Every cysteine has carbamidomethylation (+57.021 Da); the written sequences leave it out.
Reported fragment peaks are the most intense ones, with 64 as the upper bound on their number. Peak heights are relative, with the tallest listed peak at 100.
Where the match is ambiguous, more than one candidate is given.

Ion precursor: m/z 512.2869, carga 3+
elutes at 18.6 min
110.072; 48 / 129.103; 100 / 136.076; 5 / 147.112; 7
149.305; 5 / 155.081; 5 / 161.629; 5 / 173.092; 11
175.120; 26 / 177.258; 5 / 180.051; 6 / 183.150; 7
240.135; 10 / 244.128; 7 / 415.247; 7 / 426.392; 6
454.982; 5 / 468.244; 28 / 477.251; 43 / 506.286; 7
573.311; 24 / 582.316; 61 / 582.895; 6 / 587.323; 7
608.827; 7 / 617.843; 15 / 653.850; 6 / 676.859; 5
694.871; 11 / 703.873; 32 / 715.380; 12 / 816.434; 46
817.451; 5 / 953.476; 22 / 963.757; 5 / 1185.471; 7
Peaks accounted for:
| m/z | ion |
|---|---|
| 175.120 | y1 |
| 587.323 | y5 |
| 715.380 | y6 |
| 816.434 | y7 |
| 953.476 | y8 |
| 477.251 | y8^2 |
| 582.316 | y10^2 |
| 617.843 | y11^2 |
| 703.873 | y13^2 |
| 468.244 | y8-H2O^2 |
| 573.311 | y10-H2O^2 |
| 608.827 | y11-H2O^2 |
| 694.871 | y13-H2O^2 |
| 506.286 | parent-H2O^3 |
| 155.081 | internal TA-H2O |
| 173.092 | internal TA |
| 240.135 | internal AAP |
| 244.128 | internal TAA |
| 110.072 | Imm-H |
Match: KTAAPIHTQNQAVR (prob. 99%)
Mods: none; Molecular formula: C65H111N23O20; Cleavages seen: 8 of 13; Protein match: Transmembrane protein (TGGT1_233220, S7WJB9); Protein positions: 1122-1135; Taxon: Toxoplasma gondii; Residues the ladder does not order: T2-A3, P5-I6, N10-V13

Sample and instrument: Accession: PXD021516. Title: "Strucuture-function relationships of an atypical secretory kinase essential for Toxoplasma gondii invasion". This sample is of Toxoplasma gondii GT1 origin. Toxoplasma gondii tachyzoites with the rhoptry kinase RON13 knocked down were compared with parental parasites. RON4 was immunoprecipitated and analysed by mass spectrometry to study the RON complex. The study aims to show how RON13 affects phosphorylation and invasion. RON4 immunoprecipitate run into SDS-PAGE gel, in-gel trypsin digestion, nanoLC (Easy nLC 1000, C18) on Q Exactive Plus Orbitrap. Proteins were cut into peptides with trypsin. Which instrument? Q Exactive Plus.